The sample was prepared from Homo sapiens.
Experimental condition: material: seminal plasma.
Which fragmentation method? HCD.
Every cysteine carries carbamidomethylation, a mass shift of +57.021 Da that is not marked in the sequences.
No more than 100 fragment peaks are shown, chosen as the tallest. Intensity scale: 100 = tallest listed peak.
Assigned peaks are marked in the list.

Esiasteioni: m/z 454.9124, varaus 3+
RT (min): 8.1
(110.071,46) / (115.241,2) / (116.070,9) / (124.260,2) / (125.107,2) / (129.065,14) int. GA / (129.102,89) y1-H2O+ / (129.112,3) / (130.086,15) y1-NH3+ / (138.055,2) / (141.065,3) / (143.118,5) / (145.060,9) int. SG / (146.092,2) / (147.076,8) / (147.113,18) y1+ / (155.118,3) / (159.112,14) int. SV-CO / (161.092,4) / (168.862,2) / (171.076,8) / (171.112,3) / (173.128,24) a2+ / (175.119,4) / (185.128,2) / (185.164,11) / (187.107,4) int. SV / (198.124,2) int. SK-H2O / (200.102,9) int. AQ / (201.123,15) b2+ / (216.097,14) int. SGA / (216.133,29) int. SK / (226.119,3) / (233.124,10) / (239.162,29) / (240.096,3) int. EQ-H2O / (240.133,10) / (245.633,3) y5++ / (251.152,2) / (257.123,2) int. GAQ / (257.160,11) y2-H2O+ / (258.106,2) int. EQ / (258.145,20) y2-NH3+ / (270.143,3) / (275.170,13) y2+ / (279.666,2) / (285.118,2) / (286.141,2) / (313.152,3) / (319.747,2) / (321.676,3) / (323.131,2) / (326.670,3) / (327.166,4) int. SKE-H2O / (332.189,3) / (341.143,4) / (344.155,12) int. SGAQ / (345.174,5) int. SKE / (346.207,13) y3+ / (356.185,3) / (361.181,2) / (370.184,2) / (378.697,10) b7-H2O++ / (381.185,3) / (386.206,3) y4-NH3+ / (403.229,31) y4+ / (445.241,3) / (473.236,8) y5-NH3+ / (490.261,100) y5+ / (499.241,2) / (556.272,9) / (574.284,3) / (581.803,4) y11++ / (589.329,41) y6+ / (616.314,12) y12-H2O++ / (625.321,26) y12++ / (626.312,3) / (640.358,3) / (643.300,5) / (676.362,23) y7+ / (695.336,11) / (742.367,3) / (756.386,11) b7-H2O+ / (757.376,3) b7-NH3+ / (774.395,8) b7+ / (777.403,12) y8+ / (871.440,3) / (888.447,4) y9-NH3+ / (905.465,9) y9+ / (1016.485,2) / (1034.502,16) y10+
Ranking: {"LSKEQTSVSGAQK": "99%"}
Modified residues: none | Chemical formula: C56H99N17O22 | Error: +0.2 ppm | Matched intensity: 72% | From protein: Semenogelin-1 (SEMG1, P04279) | Taxon: Homo sapiens | Precursor neutral mass: 1361.715 Da | Order not shown by the fragments: none